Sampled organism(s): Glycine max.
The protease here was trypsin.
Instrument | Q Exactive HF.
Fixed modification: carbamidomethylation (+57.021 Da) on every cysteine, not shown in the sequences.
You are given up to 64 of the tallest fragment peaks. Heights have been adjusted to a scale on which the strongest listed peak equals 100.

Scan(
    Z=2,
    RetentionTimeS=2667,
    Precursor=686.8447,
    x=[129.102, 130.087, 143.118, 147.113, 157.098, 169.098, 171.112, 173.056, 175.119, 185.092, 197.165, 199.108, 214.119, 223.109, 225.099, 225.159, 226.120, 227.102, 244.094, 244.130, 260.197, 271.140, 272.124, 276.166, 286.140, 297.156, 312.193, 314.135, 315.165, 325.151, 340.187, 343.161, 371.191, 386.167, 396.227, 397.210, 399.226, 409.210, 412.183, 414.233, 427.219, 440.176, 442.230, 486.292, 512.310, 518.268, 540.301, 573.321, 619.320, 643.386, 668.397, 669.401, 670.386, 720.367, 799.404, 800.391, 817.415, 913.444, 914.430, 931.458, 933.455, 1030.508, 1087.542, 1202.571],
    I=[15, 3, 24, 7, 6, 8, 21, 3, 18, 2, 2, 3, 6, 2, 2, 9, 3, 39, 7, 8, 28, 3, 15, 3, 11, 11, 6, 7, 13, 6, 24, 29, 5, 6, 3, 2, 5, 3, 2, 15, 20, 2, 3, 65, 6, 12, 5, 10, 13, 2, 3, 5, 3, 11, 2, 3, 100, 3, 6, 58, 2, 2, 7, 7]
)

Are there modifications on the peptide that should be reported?
Modifications to report: none.

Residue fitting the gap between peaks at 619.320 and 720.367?
They sit 101.047 apart, and that matches threonine (T) (residue mass 101.048).

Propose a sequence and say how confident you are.
VADGVNPTTGNATR (almost certain, 99%)

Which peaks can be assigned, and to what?
ion	m/z
y8	817.415
y9	931.458
b4	343.161
a2	143.118
b2	171.112
y1	175.119
GV-CO internal	129.102
DGV internal	272.124
a5	414.233
y6	619.320
a4	315.165
y5	518.268
y7	720.367
b3	286.140
y12	1202.571
ADG internal	244.094
y11	1087.542
VN internal	214.119
GV internal	157.098
DGVN internal	386.167
b4-H2O	325.151
y9-NH3	914.430
y8-NH3	800.391
y9-H2O	913.444
DG internal	173.056
GVN internal	271.140
b5	442.230
PT internal	199.108
y8(2+)	409.210
y2	276.166
y8-H2O	799.404